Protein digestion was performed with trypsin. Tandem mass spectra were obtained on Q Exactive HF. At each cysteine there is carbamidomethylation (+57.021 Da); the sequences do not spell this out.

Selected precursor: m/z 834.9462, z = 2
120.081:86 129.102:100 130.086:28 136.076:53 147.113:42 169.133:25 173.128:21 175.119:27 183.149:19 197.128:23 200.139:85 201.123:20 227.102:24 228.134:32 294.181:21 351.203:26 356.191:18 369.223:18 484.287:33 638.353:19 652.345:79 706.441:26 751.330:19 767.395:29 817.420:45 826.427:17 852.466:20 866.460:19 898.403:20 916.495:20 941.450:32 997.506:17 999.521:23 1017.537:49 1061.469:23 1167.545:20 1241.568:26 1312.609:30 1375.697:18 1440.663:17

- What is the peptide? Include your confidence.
  LRVDFADVTPGFGFK
Probability: 0.90
Not ruled out: nothing close

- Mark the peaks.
  120.08 is imm F | 129.10 is y1-H2O | 130.09 is y1-NH3 | 147.11 is y1 | 173.13 is internal-VT-CO | 201.12 is internal-VT | 294.18 is y2 | 351.20 is y3 | 484.29 is b4 | 652.35 is y6 | 817.42 is b7 | 826.43 is precursor-NH3^2+ | 852.47 is y8 | 916.50 is b8 | 999.52 is b9-H2O | 1017.54 is b9 | 1375.70 is b13

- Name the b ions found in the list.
  b4, b7, b8, b9 and b13.